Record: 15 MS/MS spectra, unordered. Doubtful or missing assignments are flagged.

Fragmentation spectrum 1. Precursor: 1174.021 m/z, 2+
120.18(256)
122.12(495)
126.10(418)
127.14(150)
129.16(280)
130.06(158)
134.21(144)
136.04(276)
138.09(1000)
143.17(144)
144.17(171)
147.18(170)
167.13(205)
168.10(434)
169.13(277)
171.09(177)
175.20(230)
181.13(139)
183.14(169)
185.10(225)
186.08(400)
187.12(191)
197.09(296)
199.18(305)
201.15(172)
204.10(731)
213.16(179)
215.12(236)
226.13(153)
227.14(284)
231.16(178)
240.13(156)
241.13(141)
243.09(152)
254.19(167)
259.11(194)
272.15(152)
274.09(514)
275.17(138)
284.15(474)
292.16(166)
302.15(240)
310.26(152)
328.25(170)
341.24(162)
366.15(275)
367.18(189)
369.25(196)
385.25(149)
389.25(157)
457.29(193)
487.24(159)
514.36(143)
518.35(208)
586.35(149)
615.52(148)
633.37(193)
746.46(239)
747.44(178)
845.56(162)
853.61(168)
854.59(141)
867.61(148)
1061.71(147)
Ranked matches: none found

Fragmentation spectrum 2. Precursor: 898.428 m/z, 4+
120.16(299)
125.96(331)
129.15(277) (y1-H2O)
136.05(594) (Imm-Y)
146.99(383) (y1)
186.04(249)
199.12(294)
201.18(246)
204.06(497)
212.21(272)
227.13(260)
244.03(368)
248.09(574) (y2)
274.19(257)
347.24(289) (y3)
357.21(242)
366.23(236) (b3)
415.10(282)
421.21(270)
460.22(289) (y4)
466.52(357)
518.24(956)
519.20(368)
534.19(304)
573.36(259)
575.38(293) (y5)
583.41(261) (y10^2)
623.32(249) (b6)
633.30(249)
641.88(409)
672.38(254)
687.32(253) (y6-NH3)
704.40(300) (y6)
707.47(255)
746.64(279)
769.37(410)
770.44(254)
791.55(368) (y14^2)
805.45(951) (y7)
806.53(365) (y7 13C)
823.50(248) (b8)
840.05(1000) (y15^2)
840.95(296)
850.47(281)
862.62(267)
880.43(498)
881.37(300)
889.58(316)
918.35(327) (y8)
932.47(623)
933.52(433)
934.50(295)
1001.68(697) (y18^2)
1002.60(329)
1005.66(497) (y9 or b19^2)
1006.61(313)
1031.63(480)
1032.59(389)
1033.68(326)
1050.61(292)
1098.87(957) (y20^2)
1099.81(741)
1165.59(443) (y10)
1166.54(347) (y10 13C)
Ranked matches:
* TS[Phospho]PSVASLSENELPPPPEPPGYVC[Carbamidomethyl]SLTEDLVTK [0.75]
* TSPS[Phospho]VASLSENELPPPPEPPGYVC[Carbamidomethyl]SLTEDLVTK [0.15]
* T[Phospho]SPSVASLSENELPPPPEPPGYVC[Carbamidomethyl]SLTEDLVTK [0.05]
The fragments leave the site open.
Protein match: Alpha-tocopherol transfer protein-like (TTPAL, Q9BTX7); Taxon: Homo sapiens

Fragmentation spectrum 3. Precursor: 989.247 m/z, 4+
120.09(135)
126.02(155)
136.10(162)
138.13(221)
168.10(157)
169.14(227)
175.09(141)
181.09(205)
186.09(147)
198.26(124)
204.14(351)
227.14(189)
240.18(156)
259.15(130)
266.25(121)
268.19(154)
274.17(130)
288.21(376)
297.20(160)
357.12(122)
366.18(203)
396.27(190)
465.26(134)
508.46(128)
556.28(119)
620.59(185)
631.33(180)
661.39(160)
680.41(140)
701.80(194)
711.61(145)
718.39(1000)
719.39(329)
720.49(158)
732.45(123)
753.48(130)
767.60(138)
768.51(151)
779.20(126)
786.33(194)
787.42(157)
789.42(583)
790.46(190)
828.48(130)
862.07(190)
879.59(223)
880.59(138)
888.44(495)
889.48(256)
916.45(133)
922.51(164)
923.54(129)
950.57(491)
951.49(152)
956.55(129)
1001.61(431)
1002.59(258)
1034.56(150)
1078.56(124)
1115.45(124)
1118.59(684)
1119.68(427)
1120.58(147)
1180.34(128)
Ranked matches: unknown

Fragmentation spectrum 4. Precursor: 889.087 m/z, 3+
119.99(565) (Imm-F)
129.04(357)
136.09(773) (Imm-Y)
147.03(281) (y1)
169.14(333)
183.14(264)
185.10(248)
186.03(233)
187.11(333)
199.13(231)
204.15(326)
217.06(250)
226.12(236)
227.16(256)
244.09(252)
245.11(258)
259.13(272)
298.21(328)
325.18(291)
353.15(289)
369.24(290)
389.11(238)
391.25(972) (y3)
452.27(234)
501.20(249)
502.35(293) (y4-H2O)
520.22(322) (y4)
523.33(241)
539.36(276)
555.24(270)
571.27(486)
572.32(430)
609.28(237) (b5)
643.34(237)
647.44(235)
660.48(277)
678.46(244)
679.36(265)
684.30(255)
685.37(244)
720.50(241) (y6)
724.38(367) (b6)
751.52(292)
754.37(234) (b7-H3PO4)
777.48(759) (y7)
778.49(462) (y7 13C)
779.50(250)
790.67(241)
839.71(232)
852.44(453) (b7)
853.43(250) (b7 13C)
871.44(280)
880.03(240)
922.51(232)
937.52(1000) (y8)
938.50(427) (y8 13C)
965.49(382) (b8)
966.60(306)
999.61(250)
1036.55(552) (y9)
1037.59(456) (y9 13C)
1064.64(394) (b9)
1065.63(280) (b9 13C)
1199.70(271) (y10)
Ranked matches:
* KIS[Phospho]SLDQLVEGESYVC[Carbamidomethyl]GSIEPFK [0.50]
* KISS[Phospho]LDQLVEGESYVC[Carbamidomethyl]GSIEPFK [0.45]
The fragments leave the site open.
Protein match: Serine/threonine-protein kinase DCLK1 (DCLK1, O15075); Taxon: Homo sapiens

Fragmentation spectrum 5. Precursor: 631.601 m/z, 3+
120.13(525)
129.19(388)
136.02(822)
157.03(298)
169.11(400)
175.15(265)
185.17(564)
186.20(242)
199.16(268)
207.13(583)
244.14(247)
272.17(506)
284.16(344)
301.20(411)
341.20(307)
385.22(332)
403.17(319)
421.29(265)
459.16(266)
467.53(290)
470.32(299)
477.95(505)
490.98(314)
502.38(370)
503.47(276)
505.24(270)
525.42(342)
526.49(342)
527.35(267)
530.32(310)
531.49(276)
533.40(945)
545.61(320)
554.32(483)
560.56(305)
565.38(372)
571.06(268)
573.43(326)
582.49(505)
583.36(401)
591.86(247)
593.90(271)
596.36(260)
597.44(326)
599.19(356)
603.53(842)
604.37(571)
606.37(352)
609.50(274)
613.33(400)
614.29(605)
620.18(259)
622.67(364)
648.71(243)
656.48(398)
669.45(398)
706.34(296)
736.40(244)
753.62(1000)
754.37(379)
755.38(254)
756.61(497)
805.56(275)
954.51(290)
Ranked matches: no peptide assigned

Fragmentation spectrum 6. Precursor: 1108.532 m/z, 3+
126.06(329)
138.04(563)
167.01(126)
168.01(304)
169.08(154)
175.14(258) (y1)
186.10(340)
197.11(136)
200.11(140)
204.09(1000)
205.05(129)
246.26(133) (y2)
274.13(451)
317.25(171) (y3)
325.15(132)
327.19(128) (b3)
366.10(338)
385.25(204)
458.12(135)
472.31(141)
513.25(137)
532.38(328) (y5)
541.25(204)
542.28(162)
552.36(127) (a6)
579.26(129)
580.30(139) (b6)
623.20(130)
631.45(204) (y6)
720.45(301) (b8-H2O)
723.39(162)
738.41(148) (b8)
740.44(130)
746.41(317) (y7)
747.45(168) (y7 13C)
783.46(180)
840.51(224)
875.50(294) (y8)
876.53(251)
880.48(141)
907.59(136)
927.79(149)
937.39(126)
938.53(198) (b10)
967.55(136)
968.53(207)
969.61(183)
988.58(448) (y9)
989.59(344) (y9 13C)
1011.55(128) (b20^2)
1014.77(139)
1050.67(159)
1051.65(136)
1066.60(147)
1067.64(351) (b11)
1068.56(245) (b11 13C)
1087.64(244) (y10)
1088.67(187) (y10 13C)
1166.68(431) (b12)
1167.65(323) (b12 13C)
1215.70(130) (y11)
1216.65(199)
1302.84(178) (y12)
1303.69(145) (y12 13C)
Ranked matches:
* TPQGPVSATVEVSS[Phospho]PTGFAQSQVLEDVSQAAR [0.65]
* TPQGPVSATVEVSSPT[Phospho]GFAQSQVLEDVSQAAR [0.15]
* TPQGPVSATVEVS[Phospho]SPTGFAQSQVLEDVSQAAR [0.10]
* TPQGPVSATVEVSSPTGFAQS[Phospho]QVLEDVSQAAR [0.10]
The fragments leave the site open.
Protein match: Synemin (SYNM, O15061); Taxon: Homo sapiens

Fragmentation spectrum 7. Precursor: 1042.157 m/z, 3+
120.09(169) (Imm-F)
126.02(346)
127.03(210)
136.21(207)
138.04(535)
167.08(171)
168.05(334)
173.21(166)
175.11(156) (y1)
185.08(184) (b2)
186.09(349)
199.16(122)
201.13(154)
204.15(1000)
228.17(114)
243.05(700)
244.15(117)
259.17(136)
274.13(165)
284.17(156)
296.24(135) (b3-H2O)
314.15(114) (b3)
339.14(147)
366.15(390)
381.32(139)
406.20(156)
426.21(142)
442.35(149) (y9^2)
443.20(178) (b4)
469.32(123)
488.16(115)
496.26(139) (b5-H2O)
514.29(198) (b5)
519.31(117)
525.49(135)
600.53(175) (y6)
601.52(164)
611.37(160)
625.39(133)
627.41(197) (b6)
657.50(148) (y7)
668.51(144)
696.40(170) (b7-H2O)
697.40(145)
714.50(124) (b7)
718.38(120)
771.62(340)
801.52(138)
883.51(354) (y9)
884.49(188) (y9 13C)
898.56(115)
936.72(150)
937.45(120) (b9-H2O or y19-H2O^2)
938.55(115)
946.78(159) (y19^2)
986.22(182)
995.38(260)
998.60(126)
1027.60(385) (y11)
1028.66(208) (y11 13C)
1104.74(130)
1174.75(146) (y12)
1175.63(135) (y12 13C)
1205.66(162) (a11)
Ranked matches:
* ALEEALSIQT[Phospho]PPSS[Phospho]PPTAFGSPEGAGALLR [0.60]
* ALEEALSIQT[Phospho]PPS[Phospho]SPPTAFGSPEGAGALLR [0.15]
* ALEEALSIQT[Phospho]PPSSPPT[Phospho]AFGSPEGAGALLR [0.10]
The fragments leave the site open.
Protein match: TNFAIP3-interacting protein 1 (TNIP1, Q15025); Taxon: Homo sapiens

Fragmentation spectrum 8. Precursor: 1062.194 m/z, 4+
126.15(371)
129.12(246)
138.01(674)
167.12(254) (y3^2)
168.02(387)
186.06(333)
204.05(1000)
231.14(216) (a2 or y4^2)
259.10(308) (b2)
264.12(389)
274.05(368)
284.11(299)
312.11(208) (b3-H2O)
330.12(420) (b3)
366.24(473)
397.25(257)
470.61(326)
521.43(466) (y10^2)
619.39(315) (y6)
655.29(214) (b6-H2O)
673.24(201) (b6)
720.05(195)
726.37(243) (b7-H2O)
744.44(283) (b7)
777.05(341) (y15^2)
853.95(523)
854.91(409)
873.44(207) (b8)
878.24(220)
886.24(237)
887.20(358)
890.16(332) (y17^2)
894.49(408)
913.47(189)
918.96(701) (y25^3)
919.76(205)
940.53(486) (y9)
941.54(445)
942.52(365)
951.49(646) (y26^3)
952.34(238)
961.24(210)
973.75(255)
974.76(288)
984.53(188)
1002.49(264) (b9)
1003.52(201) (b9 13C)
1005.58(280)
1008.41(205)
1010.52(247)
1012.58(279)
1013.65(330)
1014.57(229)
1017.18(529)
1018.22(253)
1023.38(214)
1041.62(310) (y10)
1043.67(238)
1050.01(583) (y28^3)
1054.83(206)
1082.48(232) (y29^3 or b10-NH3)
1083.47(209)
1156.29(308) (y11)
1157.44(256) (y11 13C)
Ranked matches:
* EEALDDAEEPES[Phospho]PPPPPRS[Phospho]PS[Phospho]PEPTVVDTPSHASQSAR [0.90]
Modified residues: phosphorylation on S12, phosphorylation on S19 and phosphorylation on S21; Monoisotopic mass: 4244.7502 Da; Protein match: Arginine-glutamic acid dipeptide repeats protein (RERE, Q9P2R6); Taxon: Homo sapiens

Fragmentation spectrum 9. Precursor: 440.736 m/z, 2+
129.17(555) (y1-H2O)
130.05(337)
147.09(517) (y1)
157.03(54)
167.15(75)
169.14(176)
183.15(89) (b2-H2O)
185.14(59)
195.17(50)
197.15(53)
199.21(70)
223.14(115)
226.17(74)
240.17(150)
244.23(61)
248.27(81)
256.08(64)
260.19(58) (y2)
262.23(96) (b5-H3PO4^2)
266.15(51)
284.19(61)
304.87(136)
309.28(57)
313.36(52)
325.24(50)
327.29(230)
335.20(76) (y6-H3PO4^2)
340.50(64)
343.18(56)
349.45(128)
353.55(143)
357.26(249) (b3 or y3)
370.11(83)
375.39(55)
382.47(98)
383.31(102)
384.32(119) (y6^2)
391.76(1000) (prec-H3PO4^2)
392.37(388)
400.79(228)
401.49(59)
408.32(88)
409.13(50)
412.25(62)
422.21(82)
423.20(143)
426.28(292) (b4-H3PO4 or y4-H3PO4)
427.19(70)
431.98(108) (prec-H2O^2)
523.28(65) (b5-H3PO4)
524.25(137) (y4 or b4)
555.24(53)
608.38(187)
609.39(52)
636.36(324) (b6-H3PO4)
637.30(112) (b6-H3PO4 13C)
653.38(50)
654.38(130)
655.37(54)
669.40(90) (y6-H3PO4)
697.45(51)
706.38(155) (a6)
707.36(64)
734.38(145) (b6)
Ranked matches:
* LSRS[Phospho]PLK [0.90]
Modified residues: phosphorylation on S4; Monoisotopic mass: 879.4579 Da

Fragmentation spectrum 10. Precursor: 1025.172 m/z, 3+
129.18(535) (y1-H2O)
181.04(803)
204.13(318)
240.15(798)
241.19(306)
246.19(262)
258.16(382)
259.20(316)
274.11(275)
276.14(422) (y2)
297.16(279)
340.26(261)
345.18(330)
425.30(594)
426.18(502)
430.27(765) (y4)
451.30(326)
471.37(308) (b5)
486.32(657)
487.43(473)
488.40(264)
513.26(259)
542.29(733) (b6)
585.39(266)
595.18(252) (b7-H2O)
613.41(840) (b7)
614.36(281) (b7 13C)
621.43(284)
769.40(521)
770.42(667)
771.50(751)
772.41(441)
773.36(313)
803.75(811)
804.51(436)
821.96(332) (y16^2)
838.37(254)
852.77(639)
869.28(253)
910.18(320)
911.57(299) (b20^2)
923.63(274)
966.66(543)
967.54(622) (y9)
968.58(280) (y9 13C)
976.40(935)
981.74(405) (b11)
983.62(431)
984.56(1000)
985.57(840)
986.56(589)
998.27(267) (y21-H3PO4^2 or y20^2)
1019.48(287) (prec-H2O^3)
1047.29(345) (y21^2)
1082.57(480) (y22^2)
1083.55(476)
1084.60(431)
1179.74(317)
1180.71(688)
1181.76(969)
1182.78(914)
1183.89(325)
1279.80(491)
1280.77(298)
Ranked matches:
* KAEAAAAPTVAPGPAQPGHVSPTPATTS[Phospho]PGEK [0.75]
* KAEAAAAPTVAPGPAQPGHVSPTPATT[Phospho]SPGEK [0.05]
The fragments leave the site open.
Protein match: Numb-like protein (NUMBL, Q9Y6R0); Taxon: Homo sapiens

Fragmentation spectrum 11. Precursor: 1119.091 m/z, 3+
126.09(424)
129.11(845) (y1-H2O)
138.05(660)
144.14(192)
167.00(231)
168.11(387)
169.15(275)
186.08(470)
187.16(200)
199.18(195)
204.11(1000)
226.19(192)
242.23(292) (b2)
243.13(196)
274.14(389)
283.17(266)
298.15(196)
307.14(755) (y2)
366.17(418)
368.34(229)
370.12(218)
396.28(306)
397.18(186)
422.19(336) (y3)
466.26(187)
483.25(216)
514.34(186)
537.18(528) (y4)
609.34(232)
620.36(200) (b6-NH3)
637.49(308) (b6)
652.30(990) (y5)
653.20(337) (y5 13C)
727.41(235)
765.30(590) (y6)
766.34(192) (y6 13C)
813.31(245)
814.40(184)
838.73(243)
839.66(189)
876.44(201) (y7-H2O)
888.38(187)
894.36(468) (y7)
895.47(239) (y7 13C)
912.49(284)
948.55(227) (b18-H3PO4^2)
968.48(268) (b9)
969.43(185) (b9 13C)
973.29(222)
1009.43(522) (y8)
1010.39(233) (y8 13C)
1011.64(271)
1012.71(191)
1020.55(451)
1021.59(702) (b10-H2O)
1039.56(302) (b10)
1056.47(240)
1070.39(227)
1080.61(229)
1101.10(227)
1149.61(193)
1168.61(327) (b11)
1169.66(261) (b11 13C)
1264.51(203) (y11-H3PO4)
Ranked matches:
* KLPANISEDAEEGEVS[Phospho]DEDS[Phospho]ADEIDDDC[Carbamidomethyl]K [0.98]
Modified residues: phosphorylation on S16, phosphorylation on S20 and carbamidomethylation on C28; Monoisotopic mass: 3354.2531 Da; Protein match: 1-phosphatidylinositol 4,5-bisphosphate phosphodiesterase eta-2 (PLCH2, O75038); Taxon: Homo sapiens

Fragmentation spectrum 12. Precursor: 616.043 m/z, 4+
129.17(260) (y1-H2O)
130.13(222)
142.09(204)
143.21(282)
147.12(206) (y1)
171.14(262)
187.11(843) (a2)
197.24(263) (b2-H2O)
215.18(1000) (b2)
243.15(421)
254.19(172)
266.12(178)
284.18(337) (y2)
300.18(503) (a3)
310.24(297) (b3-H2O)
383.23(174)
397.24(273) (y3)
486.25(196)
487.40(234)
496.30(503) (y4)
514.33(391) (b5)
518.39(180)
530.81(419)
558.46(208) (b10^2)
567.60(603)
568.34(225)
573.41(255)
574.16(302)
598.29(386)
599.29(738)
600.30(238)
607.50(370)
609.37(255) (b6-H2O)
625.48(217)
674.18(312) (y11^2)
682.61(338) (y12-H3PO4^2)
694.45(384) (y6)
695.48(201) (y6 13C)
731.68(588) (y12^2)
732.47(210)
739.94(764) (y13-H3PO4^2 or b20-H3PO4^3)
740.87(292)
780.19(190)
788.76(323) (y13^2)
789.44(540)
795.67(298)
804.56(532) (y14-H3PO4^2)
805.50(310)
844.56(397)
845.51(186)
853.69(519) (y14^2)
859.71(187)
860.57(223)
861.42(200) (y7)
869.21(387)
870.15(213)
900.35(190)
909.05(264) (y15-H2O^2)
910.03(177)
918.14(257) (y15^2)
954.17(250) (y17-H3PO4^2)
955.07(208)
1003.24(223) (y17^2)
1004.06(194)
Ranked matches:
* LTLEGLEEDDDDRVS[Phospho]PTVLHK [0.98]
Modified residues: phosphorylation on S15; Monoisotopic mass: 2460.1421 Da; Protein match: Glycerophosphocholine phosphodiesterase GPCPD1 (GPCPD1, Q9NPB8); Taxon: Homo sapiens

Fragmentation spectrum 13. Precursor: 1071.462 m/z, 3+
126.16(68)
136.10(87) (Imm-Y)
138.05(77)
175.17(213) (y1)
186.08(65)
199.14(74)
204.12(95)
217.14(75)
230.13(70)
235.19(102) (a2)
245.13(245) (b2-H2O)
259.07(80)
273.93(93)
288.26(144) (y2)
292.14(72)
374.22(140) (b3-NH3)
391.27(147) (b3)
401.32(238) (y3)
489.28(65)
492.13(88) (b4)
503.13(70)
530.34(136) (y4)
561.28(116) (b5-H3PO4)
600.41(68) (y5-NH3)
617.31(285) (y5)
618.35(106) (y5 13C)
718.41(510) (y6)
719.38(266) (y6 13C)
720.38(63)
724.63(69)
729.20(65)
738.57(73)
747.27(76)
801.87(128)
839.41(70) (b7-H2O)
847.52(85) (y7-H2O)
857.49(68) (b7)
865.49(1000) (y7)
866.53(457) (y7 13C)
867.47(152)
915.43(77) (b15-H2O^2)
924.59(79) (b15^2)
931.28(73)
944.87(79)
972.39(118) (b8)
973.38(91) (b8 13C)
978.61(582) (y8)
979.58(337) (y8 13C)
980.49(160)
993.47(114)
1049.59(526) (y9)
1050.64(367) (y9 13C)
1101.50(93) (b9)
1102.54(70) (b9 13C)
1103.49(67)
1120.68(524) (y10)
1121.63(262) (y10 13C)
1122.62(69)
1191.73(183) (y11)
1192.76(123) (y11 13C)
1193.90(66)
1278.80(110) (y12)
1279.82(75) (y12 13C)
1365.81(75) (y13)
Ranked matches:
* VYQTS[Phospho]PTDEDEEDEESSAAALFTSELLR [0.85]
* VYQTSPT[Phospho]DEDEEDEESSAAALFTSELLR [0.10]
The fragments leave the site open.
Modified residues: phosphorylation on S5; Monoisotopic mass: 3211.3606 Da; Protein match: TRAF2 and NCK-interacting protein kinase (TNIK, Q9UKE5); Taxon: Homo sapiens

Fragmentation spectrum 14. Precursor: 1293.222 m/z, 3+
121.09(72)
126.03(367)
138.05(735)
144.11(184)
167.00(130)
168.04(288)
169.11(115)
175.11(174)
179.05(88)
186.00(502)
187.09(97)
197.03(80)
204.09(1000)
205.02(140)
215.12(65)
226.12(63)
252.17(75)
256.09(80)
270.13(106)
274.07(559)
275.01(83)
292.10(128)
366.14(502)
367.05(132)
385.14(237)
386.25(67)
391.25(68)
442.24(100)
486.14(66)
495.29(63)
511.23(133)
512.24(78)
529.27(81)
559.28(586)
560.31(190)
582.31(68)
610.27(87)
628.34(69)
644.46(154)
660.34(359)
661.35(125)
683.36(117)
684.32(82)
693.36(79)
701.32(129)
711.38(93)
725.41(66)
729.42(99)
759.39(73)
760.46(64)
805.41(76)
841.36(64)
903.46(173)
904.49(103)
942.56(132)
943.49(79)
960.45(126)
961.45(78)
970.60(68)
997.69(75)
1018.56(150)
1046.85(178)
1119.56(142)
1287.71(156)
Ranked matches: unknown

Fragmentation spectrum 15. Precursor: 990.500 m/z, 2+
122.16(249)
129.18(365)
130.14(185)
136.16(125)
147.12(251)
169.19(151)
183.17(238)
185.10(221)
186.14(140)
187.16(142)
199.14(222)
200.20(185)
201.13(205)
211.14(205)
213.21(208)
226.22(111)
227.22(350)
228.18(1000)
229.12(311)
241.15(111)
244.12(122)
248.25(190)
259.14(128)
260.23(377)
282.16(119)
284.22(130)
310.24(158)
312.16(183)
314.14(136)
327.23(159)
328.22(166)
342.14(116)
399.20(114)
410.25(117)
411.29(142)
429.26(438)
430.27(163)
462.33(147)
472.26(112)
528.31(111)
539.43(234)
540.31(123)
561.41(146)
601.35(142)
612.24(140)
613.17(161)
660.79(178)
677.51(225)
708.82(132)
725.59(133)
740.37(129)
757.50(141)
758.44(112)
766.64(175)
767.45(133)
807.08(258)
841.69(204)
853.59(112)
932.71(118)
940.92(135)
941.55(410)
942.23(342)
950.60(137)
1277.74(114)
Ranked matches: none found

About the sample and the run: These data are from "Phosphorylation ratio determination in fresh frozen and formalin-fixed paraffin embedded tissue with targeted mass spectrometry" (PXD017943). The biological source of the sample is Homo sapiens. Instrument used: Orbitrap Fusion Lumos. Fragment m/z values are accurate only to about 0.5.